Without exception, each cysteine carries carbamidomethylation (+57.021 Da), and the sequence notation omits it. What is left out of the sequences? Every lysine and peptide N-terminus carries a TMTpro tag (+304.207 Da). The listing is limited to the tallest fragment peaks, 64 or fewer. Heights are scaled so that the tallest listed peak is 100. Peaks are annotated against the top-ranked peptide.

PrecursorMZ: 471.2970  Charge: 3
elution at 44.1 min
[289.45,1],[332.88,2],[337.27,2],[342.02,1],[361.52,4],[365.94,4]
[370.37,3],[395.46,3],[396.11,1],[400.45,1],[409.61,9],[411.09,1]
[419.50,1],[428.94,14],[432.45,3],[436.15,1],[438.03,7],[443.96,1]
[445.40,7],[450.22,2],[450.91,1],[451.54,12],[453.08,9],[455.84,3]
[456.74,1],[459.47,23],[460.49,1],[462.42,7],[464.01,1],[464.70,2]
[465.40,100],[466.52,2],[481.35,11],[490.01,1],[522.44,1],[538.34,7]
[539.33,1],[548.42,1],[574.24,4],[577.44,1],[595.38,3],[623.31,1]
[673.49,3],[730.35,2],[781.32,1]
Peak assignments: b4(2+) (337.27); b5(2+) (365.94); y5(2+) (370.37); b6(2+) (409.61); b7-H2O(2+) (428.94); precursor-H2O(3+) (465.40); b8(2+) (481.35); y2 (538.34); y2 isotope (539.33); y3 (595.38); b4 (673.49)
ID: VVAVGSGSK - confident, 99%
Calculated monoisotopic mass: 1410.8692 Da | Error: +0.0 ppm | Matched intensity: 58% | Bonds covered: 5 of 8 | From protein: 10 kDa heat shock protein, mitochondrial (HSPE1, P61604) | Species: Homo sapiens | Precursor neutral mass: 1410.869 Da

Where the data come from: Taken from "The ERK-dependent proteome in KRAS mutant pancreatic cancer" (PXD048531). Organism(s): Homo sapiens. Urea lysis, reduction/alkylation, LysC/trypsin digestion, TMTpro 16-plex labelling, high-pH RP fractionation (24 proteome fractions; Fe-NTA then TiO2 phosphoenrichment), nanoLC C18 120 min on Orbitrap Fusion Lumos, SPS-MS3 for proteome, HCD MS2 for phosphoproteome. Recorded for this sample: material: cultured cells; health: pancreatic ductal adenocarcinoma (KRAS mutant); extract: total peptides (global proteome); multiplexed conditions: SCH772984 1 uM vs vehicle (DMSO), 1 h and 24 h; fraction: 16. Digestion protease: trypsin. MS instrument: Orbitrap Fusion Lumos | fragmentation: CID. Fragment m/z values are accurate only to about 0.5.